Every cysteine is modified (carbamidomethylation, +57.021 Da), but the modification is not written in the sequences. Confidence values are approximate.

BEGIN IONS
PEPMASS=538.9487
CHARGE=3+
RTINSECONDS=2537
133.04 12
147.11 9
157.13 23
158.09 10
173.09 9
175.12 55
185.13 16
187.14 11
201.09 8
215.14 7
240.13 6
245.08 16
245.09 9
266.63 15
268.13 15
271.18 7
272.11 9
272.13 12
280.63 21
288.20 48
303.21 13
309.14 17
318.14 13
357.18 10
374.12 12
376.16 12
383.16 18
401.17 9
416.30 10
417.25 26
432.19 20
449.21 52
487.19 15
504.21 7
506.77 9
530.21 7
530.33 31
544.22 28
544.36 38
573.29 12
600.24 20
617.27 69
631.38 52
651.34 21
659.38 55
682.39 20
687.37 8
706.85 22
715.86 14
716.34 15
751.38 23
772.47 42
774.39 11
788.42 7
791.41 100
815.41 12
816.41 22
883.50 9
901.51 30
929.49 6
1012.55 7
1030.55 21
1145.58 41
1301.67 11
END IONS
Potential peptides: {"IAEK(+27.99)DEEIDQLKR": 0.90}
Modified residues: formylation on K4 | Chemical formula: C68H115N19O26 | Calculated mass: 1613.8261 Da | Error: -1.1 ppm | Backbone bonds with an ion: 12 of 12 | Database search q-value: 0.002 | Observed mass: 1613.824 Da
Annotation: {"y5": 659.38, "y1": 175.12, "y6": 772.47, "y9": 1145.58, "y4": 544.36, "y7": 901.51, "y12^2+": 751.38, "a2": 157.13, "y11-H2O^2+": 706.85, "y8": 1030.55, "y10^2+": 651.34, "EK(+27.99)D-H2O internal": 383.16, "b2": 185.13, "y11^2+": 715.86, "y2": 303.21, "y9^2+": 573.29, "DEE internal": 374.12, "y10": 1301.67, "AEK(+27.99) internal": 357.18, "y1-NH3": 158.09, "y3": 416.30, "y8-H2O^2+": 506.77, "EK(+27.99)D internal": 401.17, "y7-H2O": 883.50, "y8-H2O": 1012.55, "EK(+27.99)DE internal": 530.21}

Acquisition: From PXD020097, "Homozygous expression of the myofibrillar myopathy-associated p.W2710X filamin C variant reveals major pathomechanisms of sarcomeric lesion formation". The sample originates from Mus musculus. The sample: material: soleus muscle fiber sarcoplasm, laser-microdissected; extract: tryptic digest. The digestion used trypsin. The peptides were measured on Q Exactive.